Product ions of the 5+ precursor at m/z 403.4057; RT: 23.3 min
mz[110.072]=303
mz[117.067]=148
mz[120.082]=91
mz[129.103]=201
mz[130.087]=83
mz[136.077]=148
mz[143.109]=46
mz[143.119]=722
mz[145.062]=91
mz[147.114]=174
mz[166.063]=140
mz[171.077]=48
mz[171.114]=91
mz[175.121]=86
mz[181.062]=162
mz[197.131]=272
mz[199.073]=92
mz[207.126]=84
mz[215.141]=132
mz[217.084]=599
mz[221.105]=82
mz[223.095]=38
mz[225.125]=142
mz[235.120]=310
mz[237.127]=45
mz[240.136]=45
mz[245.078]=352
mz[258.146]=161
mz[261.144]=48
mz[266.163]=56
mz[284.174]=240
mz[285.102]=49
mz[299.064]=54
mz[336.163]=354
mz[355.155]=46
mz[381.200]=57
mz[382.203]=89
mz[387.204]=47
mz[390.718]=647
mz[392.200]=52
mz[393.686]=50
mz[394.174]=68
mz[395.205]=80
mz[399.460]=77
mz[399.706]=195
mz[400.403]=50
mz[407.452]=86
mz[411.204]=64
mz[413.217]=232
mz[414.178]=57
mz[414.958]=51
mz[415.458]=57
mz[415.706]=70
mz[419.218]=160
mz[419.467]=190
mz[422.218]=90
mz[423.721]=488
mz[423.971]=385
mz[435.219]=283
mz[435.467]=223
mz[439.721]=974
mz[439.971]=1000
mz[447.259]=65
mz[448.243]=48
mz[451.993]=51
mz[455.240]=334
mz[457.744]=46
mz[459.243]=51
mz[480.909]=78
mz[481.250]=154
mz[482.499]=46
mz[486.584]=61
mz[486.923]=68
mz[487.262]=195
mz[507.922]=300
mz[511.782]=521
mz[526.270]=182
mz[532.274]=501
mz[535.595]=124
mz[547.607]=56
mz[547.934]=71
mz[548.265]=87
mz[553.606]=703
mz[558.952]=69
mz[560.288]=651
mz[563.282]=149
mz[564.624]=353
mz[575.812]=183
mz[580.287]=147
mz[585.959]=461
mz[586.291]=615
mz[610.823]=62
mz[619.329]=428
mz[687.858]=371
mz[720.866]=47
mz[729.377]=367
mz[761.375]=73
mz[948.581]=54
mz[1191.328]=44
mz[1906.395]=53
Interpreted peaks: 110.072 (imm(H)), 117.067 (a2), 145.062 (b2), 175.121 (y1), 240.136 (b3-H2O), 258.146 (b3), 382.203 (y6-NH3^2+), 390.718 (y6^2+), 413.217 (y10^3+), 455.240 (y7^2+), 487.262 (y4), 507.922 (y12^3+), 511.782 (y8^2+), 553.606 (y13^3+), 575.812 (y9^2+), 585.959 (y14^3+), 586.291 (y14^3+ M+1), 619.329 (y10^2+), 687.858 (y11^2+), 729.377 (y12-CH4SO^2+), 761.375 (y12^2+)
Peptide candidates:
  SGLPHM[Oxidation]HSQLEHRPSQR | very high, 99%
Molecular formula: C83H133N31O26S | Theoretical neutral mass: 2011.9759 Da | Mass error: +8.1 ppm | Intensity explained: 33% | From protein: Eukaryotic translation initiation factor 4E transporter (EIF4ENIF1, Q9NRA8) | Measured neutral mass: 2011.992 Da

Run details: Sample origin: Homo sapiens. The proteins were cleaved with trypsin. Peptide fragmentation: HCD.